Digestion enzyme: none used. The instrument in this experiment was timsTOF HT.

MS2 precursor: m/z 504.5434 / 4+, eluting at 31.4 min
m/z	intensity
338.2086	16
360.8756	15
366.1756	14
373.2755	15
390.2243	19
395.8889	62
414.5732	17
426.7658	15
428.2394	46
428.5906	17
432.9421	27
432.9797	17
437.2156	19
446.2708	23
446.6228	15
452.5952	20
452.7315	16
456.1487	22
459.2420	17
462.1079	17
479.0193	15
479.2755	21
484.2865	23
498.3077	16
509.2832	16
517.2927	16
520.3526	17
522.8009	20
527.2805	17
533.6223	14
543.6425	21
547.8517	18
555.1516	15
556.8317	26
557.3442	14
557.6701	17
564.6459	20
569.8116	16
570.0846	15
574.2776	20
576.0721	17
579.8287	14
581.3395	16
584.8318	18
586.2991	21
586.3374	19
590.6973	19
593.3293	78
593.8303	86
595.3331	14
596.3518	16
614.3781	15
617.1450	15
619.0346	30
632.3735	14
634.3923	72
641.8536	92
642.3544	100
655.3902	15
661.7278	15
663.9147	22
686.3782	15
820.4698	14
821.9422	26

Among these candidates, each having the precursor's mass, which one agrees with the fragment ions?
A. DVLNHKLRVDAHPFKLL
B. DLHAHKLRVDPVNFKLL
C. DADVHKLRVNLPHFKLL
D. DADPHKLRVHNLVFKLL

Best fit: B
Series b and y, matched ions: 4 for A, 13 for B, 3 for C and 3 for D.

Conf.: 99%
Annotated peaks: {"b3": 366.18, "y3": 373.28, "b10³⁺": 395.89, "b11³⁺": 428.24, "b4": 437.22, "internal LRVD": 484.29, "y4": 520.35, "y9²⁺": 522.80, "b5": 574.28, "internal PVNFK": 586.34, "b10²⁺": 593.33, "b10²⁺ iso1": 593.83, "y15³⁺": 596.35, "y5": 634.39, "b11²⁺": 641.85, "b11²⁺ iso1": 642.35, "b14²⁺": 821.94}